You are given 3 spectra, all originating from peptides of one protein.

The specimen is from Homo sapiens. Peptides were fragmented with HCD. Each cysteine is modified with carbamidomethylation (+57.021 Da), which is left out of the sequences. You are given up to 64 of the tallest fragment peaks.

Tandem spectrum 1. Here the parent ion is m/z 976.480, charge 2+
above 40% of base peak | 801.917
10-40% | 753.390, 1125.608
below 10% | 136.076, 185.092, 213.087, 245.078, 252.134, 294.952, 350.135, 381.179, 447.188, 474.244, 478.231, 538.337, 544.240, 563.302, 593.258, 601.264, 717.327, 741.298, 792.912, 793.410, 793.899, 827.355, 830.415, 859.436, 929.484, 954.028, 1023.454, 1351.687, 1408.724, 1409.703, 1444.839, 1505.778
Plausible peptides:
  YADPPGPEPVVLNEGNQR | 99%
Fragment ions: 136.076 (imm(Y)) | 185.092 (internal-DP-CO) | 213.087 (internal-DP) | 252.134 (internal-PPG) | 350.135 (b3) | 381.179 (internal-ADPP) | 447.188 (b4) | 474.244 (y4) | 478.231 (internal-PPGPE) | 544.240 (b5) | 563.302 (y10(2+)) | 601.264 (b6) | 717.327 (y6) | 753.390 (y14(2+)) | 792.912 (y15-H2O(2+)) | 793.410 (y15-NH3(2+)) | 801.917 (y15(2+)) | 827.355 (b8) | 830.415 (y7) | 859.436 (y16(2+)) | 929.484 (y8) | 1125.608 (y10) | 1351.687 (y12) | 1408.724 (y13) | 1505.778 (y14)

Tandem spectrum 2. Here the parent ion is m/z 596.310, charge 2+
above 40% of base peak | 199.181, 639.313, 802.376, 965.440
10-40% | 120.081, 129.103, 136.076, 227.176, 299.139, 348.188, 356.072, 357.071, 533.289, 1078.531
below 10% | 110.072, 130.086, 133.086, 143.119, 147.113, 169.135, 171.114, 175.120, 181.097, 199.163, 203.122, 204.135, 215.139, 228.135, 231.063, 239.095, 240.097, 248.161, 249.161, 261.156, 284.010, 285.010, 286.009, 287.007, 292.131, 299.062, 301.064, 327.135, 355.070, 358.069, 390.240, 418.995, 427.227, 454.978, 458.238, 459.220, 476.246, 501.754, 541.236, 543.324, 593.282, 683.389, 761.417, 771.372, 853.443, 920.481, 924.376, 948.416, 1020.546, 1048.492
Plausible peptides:
  ILYYYQSGGK | 99%
Fragment ions: 129.103 (y1-H2O) | 130.086 (y1-NH3) | 136.076 (imm(Y)) | 147.113 (y1) | 199.181 (a2) | 204.135 (y2) | 227.176 (b2) | 261.156 (y3) | 292.131 (internal-YQ) | 299.139 (internal-YY-CO) | 327.135 (internal-YY) | 348.188 (y4) | 390.240 (b3) | 458.238 (y5-H2O) | 459.220 (y5-NH3) | 476.246 (y5) | 639.313 (y6) | 802.376 (y7) | 948.416 (y8-NH3) | 965.440 (y8) | 1078.531 (y9)

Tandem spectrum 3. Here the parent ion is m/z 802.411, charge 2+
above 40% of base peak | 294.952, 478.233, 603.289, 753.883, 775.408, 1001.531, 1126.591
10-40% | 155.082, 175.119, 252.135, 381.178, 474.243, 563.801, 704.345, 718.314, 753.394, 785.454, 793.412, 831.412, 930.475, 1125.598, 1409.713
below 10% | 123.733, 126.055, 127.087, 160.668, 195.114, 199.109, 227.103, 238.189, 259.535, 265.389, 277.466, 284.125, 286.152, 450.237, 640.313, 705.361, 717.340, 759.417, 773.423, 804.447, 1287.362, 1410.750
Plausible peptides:
  PPGPEPVVLN[Deamidated]EGNQR | 99%
Fragment ions: 127.087 (internal-PG-CO) | 155.082 (internal-PG) | 175.119 (y1) | 195.114 (b2) | 199.109 (internal-PE-CO) | 227.103 (internal-PE) | 252.135 (b3) | 284.125 (internal-GPE) | 286.152 (y2-NH3) | 381.178 (internal-PGPE) | 450.237 (a5) | 474.243 (y4) | 478.233 (b5) | 563.801 (y10(2+)) | 603.289 (y5) | 705.361 (y13(2+)) | 718.314 (y6) | 753.883 (y14(2+)) | 773.423 (b8) | 793.412 (p-H2O(2+)) | 831.412 (y7) | 930.475 (y8) | 1001.531 (b10) | 1126.591 (y10) | 1409.713 (y13)

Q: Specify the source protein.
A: Potassium voltage-gated channel subfamily A member 10 (KCNA10, Q16322).

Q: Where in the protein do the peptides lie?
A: YADPPGPEPVVLNEGNQR (70-87), PPGPEPVVLNEGNQR (73-87), ILYYYQSGGK (141-150).

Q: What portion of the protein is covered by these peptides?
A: They cover 28 of 511 residues (5%).